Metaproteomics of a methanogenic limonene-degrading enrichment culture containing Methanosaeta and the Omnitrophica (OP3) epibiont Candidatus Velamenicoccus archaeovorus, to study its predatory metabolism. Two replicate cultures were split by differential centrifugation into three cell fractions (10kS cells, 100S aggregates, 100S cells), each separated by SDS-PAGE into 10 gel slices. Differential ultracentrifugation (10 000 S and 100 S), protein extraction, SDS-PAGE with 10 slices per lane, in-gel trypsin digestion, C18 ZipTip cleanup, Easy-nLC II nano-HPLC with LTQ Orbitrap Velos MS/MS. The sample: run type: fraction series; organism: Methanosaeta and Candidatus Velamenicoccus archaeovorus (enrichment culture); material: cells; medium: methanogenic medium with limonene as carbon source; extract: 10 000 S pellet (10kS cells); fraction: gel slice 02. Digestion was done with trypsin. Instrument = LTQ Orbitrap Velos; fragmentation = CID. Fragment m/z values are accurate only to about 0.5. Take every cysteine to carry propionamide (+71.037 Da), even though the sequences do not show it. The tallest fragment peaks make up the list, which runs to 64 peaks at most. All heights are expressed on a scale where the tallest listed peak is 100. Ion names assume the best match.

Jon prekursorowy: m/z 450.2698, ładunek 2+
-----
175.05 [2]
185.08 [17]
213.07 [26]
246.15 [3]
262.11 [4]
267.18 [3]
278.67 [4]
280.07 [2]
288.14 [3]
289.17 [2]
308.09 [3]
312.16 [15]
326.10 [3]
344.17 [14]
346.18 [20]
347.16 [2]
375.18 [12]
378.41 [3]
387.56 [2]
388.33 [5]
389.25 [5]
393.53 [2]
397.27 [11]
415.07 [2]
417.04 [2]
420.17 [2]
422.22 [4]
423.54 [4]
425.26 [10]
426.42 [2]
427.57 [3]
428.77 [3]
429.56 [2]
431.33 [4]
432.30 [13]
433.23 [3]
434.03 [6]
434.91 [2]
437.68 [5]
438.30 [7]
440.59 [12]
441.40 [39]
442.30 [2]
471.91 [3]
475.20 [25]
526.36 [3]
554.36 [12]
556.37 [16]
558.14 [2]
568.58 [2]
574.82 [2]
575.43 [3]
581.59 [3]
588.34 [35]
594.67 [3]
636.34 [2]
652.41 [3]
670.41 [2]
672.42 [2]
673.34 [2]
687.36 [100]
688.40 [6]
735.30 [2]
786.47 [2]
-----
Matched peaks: 687.36: y6, 441.40: precursor-H2O++, 588.34: y5, 213.07: b2, 475.20: y4, 346.18: y3, 185.08: a2, 312.16: b3, 344.17: y6++, 554.36: b5, 397.27: a4, 425.26: b4, 688.40: y6 13C, 526.36: a5, 786.47: y7, 426.42: b4 13C, 175.05: y1
Top hit: LVVLEGNR, 99%
Bonds covered: 6 of 7 | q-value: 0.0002 | Measured neutral mass: 898.525 Da | Order not fixed by the main ion series: G6-N7